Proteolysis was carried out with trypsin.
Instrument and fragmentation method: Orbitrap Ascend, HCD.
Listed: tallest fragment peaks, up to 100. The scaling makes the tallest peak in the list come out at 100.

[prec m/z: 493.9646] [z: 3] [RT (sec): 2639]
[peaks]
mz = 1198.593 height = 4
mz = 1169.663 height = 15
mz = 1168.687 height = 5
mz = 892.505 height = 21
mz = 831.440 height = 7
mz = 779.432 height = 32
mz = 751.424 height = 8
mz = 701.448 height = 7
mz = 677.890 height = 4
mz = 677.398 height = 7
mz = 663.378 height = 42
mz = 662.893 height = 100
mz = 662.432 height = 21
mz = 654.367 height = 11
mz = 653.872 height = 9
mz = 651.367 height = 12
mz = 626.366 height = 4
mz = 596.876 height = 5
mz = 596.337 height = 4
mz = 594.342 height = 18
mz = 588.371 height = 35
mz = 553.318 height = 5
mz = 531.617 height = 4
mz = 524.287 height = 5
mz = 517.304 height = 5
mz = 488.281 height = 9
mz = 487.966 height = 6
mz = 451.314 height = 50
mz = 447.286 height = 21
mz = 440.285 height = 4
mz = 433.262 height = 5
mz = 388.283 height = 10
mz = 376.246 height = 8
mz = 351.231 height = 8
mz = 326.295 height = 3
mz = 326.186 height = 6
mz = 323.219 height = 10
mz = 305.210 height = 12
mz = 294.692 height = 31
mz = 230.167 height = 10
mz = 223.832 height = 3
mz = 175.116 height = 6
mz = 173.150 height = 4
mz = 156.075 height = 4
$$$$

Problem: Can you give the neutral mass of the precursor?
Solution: Taking the proton mass 1.00728 off the m/z and then multiplying by 3 gives 1478.872 Da.

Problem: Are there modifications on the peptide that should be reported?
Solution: Yes. To be listed: a TMTpro tag on the N-terminus and a TMTpro tag on K8.

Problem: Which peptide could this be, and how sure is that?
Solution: [TMTpro]-AAFGQLHK[TMTpro], 0.99

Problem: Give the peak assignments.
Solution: 294.692: y2^2+, 305.210: whole tag, 351.231: y3^2+, 376.246: b1, 447.286: b2, 451.314: y1, 487.966: p-H2O^3+, 488.281: p-NH3^3+, 517.304: y6^2+, 588.371: y2, 594.342: b3, 651.367: b4, 701.448: y3, 779.432: b5, 892.505: b6

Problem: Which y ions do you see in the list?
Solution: y1, y2, y3 and y6.

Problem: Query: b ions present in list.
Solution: b1, b2, b3, b4, b5 and b6.